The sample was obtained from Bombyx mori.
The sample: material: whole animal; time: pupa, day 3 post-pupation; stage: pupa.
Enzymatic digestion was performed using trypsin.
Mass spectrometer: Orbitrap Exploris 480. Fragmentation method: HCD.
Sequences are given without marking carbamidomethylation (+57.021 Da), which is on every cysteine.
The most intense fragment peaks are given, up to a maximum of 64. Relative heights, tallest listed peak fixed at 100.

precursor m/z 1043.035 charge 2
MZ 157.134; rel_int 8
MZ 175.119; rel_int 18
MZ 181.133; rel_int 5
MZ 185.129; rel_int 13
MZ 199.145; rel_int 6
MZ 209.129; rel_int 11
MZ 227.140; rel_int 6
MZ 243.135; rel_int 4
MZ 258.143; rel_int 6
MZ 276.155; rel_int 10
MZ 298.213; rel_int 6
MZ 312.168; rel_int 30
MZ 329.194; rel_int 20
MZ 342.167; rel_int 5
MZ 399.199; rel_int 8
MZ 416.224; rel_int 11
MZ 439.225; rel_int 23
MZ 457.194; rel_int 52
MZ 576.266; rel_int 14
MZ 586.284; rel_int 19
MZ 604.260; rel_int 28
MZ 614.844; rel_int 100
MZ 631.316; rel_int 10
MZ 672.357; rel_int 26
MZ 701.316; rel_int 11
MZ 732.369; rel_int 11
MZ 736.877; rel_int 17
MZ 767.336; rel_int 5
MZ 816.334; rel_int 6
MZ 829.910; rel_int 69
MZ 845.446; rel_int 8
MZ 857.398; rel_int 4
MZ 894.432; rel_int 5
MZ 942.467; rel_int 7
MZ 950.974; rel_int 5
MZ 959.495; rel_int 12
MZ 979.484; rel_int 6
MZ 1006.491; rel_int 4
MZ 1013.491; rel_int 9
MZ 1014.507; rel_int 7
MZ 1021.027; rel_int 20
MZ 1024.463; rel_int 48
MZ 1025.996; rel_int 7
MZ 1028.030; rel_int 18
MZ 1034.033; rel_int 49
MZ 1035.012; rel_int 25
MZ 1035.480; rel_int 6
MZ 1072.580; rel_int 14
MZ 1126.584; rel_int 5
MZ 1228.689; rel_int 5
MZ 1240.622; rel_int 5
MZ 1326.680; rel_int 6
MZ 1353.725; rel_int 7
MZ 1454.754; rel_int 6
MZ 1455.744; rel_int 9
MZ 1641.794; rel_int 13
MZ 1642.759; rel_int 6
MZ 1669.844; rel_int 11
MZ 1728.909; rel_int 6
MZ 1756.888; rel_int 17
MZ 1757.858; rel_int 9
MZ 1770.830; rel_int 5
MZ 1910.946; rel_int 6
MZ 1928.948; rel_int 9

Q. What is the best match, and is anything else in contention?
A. ALLEGEEDRLNLTSQSPGR
Est. probability: 0.99

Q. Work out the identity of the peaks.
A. y1 at 175.119, y3 at 329.194, y4 at 416.224, y6 at 631.316, y7 at 732.369, y8 at 845.446, y9 at 959.495, y10 at 1072.580, y11 at 1228.689, y11²⁺ at 614.844, y12²⁺ at 672.357, y13²⁺ at 736.877, y15²⁺ at 829.910, y16²⁺ at 894.432, y17²⁺ at 950.974, b2 at 185.129, b3 at 298.213, b8 at 857.398, b9 at 1013.491, b10 at 1126.584, b11 at 1240.622, b13 at 1454.754, b15 at 1669.844, b16 at 1756.888, b18 at 1910.946, y3-NH3 at 312.168, y4-NH3 at 399.199, y9-NH3 at 942.467, y12-NH3 at 1326.680, y15-NH3 at 1641.794, y16-NH3 at 1770.830, a2 at 157.134, precursor-H2O²⁺ at 1034.033, int(LE) at 243.135

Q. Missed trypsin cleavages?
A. After R9; 1 in total.